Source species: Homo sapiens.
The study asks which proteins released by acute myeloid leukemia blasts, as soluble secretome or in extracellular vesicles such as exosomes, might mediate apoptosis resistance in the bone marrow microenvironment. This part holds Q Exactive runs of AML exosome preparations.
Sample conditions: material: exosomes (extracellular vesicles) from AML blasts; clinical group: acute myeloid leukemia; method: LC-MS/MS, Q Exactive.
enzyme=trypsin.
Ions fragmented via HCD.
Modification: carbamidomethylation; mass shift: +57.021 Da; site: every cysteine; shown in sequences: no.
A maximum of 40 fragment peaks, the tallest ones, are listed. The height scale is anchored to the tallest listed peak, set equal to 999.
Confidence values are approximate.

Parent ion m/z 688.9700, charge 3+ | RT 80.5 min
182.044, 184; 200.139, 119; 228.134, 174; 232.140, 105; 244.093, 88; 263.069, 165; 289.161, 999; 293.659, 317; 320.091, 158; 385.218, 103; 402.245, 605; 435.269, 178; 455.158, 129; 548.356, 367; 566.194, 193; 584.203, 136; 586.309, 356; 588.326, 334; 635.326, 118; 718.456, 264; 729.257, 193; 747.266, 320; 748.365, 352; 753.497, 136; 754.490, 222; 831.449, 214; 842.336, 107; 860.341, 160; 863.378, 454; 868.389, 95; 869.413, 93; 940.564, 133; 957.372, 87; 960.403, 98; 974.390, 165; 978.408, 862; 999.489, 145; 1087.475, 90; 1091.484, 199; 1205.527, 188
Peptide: DM[Oxidation]GYTYLNIDDCWIGGR
Probability: 0.99
Modifications: oxidation on M2
Chemical formula: C89H129N23O30S2
Mass error: +8.0 ppm
Neutral mass: 2063.888 Da
Peak annotations:
182.044, 184 "unknown"; 200.139, 119 "int. LN-CO"; 228.134, 174 "int. LN"; 232.140, 105 "y2"; 244.093, 88 "unknown"; 263.069, 165 "b2"; 289.161, 999 "y3"; 293.659, 317 "unknown"; 320.091, 158 "b3"; 385.218, 103 "y4-NH3"; 402.245, 605 "y4"; 435.269, 178 "unknown"; 455.158, 129 "unknown"; 548.356, 367 "unknown"; 566.194, 193 "b5-H2O"; 584.203, 136 "b5"; 586.309, 356 "unknown"; 588.326, 334 "y5"; 635.326, 118 "unknown"; 718.456, 264 "unknown"; 729.257, 193 "b6-H2O"; 747.266, 320 "b6"; 748.365, 352 "y6"; 753.497, 136 "unknown"; 754.490, 222 "unknown"; 831.449, 214 "unknown"; 842.336, 107 "b7-H2O"; 860.341, 160 "b7"; 863.378, 454 "y7"; 868.389, 95 "unknown"; 869.413, 93 "unknown"; 940.564, 133 "unknown"; 957.372, 87 "b8-NH3"; 960.403, 98 "y8-H2O"; 974.390, 165 "b8"; 978.408, 862 "y8"; 999.489, 145 "unknown"; 1087.475, 90 "b9"; 1091.484, 199 "y9"; 1205.527, 188 "y10"